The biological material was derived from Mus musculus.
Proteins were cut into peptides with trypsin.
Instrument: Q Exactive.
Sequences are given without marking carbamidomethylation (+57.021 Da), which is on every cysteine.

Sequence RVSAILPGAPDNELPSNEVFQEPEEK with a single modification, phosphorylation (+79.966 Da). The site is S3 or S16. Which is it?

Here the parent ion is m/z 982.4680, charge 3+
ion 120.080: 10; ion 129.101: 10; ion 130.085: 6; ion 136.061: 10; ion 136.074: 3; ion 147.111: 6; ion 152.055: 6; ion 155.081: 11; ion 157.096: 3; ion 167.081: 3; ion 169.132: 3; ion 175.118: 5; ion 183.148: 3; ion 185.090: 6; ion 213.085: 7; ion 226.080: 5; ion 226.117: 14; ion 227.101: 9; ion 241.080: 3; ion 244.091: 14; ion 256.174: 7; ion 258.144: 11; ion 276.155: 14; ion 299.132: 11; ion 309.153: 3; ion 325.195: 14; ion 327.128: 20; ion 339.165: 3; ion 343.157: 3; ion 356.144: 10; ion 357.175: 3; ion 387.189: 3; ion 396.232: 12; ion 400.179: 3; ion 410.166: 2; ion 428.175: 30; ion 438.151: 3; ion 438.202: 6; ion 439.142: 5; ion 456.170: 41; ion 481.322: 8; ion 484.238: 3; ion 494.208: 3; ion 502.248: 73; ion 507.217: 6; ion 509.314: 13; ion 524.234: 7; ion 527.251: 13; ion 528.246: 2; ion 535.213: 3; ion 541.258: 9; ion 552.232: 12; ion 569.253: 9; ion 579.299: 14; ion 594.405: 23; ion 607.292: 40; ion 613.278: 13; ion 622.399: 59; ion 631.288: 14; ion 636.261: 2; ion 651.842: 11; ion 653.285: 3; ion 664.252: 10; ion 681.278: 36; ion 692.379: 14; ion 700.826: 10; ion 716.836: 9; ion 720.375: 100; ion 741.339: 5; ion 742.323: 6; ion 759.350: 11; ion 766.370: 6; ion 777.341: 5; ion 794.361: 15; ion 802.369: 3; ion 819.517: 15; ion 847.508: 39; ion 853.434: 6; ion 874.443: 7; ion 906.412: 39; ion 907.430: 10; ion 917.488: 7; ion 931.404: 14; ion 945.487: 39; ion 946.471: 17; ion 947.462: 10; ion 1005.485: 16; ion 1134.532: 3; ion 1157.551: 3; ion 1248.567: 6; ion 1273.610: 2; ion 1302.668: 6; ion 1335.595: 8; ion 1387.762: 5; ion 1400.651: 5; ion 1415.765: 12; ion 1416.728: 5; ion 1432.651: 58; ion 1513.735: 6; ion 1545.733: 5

Looking at b5 at 607.292, b6 at 720.375 and y12 at 1432.651, the match is with S3, not with S16. Answer: S3 (RVS[+79.9663]AILPGAPDNELPSNEVFQEPEEK).

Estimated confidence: 99%
Peak identities: 120.080 = b2-NH3++ | 129.101 = y1-H2O | 130.085 = y1-NH3 | 147.111 = y1 | 155.081 = int PG | 157.096 = int PS-CO | 167.081 = int PS-H2O | 185.090 = int PS | 213.085 = int PD | 226.080 = int NE-H2O | 226.117 = int PGA | 227.101 = int EP | 244.091 = int NE | 256.174 = b2 | 258.144 = y2-H2O | 276.155 = y2 | 299.132 = int PSN | 325.195 = b3-H3PO4 | 327.128 = int PDN | 339.165 = int NEL-H2O | 343.157 = int NEV | 356.144 = int EPE | 357.175 = int NEL | 387.189 = y3-H2O | 396.232 = b4-H3PO4 | 428.175 = int PSNE | 456.170 = int PDNE | 484.238 = y4-H2O | 494.208 = b4 | 502.248 = y4 | 509.314 = b5-H3PO4 | 569.253 = int PDNEL | 579.299 = a5 | 607.292 = b5 | 613.278 = y5-H2O | 622.399 = b6-H3PO4 | 631.288 = y5 | 651.842 = b13-H3PO4++ | 692.379 = a6 | 700.826 = b13++ | 716.836 = y12++ | 720.375 = b6 | 741.339 = y6-H2O | 742.323 = y6-NH3 | 759.350 = y6 | 847.508 = b9-H3PO4 | 874.443 = b8 | 906.412 = y7 | 917.488 = a9 | 945.487 = b9 | 1005.485 = y8 | 1134.532 = y9 | 1157.551 = b11 | 1248.567 = y10 | 1302.668 = b13-H3PO4 | 1335.595 = y11 | 1400.651 = b13 | 1415.765 = b14-H3PO4 | 1432.651 = y12 | 1513.735 = b14 | 1545.733 = y13